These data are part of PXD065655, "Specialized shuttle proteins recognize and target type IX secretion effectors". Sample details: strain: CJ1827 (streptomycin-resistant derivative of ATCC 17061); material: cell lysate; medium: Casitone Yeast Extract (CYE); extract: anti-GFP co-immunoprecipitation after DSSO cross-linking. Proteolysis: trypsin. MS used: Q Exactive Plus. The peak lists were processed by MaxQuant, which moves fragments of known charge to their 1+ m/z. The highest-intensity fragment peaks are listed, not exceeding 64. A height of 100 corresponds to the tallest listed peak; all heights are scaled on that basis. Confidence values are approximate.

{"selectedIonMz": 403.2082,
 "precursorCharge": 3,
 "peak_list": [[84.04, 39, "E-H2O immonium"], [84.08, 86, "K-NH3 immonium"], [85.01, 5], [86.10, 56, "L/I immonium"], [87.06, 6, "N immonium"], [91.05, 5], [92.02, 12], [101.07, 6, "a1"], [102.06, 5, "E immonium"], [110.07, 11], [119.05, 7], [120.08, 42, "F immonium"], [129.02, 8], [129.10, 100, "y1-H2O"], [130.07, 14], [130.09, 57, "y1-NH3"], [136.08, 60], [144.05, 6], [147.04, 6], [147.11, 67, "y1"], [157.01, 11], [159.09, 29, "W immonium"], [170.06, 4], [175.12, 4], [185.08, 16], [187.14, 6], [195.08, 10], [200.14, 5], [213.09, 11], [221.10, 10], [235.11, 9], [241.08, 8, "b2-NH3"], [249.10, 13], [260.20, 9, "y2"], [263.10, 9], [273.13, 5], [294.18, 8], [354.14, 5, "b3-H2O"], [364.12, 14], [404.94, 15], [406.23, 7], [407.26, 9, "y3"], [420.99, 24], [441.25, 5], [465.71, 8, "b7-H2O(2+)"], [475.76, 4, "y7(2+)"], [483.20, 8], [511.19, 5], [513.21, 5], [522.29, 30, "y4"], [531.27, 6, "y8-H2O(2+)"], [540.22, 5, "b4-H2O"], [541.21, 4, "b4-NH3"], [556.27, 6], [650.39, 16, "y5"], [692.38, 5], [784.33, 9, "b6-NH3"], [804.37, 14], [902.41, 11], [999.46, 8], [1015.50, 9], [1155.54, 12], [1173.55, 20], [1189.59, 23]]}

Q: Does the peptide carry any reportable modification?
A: Modifications to report: none.

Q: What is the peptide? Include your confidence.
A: QENWKDFIK
Estimated confidence: confident

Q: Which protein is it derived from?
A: prolyl oligopeptidase (SAMN05444388_101632, A0A1M5GZK3), residues 325 to 333.

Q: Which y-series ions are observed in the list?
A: y1, y2, y3, y4, y5 and y7.

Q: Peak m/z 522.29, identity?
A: The peak at m/z 522.29 is y4: the last 4 residues (DFIK), charge 1+.

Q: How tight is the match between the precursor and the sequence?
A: m/z (calc) = 403.2084; error = -0.5 ppm.